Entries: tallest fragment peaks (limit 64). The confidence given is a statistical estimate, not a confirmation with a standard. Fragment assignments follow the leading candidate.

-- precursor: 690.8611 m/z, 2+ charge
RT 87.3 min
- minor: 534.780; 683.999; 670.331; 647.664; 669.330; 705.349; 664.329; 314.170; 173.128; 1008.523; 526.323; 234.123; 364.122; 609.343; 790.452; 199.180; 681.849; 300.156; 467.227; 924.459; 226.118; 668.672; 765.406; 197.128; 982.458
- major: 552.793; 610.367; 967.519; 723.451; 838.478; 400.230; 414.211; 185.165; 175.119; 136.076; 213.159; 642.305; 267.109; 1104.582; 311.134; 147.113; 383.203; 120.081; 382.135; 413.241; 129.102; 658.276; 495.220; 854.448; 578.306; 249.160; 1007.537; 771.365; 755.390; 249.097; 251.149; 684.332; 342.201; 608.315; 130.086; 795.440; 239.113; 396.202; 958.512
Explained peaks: 552.793 = y9++ | 610.367 = y5 | 967.519 = y8 | 723.451 = y6 | 838.478 = y7 | 400.230 = y3 | 414.211 = b3 | 175.119 = y1 | 136.076 = immonium Y | 267.109 = int. HE | 1104.582 = y9 | 383.203 = y3-NH3 | 382.135 = int. HEN[Deamidated] | 495.220 = int. LHEN[Deamidated] | 249.160 = a2 | 771.365 = b6 | 249.097 = int. HE-H2O | 251.149 = int. LH | 239.113 = int. HE-CO | 396.202 = b3-H2O | 364.122 = int. HEN[Deamidated]-H2O | 226.118 = int. PQ
What it could be:
- YLHEN[Deamidated]LPIPQR [0.99]
Mods: deamidation on N5; Formula: C63H97N17O18; Bond coverage: 7 of 10; Source protein: Delta-1-pyrroline-5-carboxylate synthase (ALDH18A1, P54886); Precursor neutral mass: 1379.708 Da; Stretches of unproven order: Y1-L2, P7-I8, P9-Q10

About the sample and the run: The sample derives from Homo sapiens. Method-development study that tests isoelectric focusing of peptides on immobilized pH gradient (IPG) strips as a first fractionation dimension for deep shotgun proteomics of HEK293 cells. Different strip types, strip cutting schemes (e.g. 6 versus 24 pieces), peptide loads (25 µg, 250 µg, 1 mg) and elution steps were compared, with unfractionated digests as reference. Recorded for this sample: run type: fraction series; strain: HEK293; material: cells; dose: 250 µg peptide; fraction: 06. The digest was prepared with trypsin. For these spectra the fragmentation method was HCD.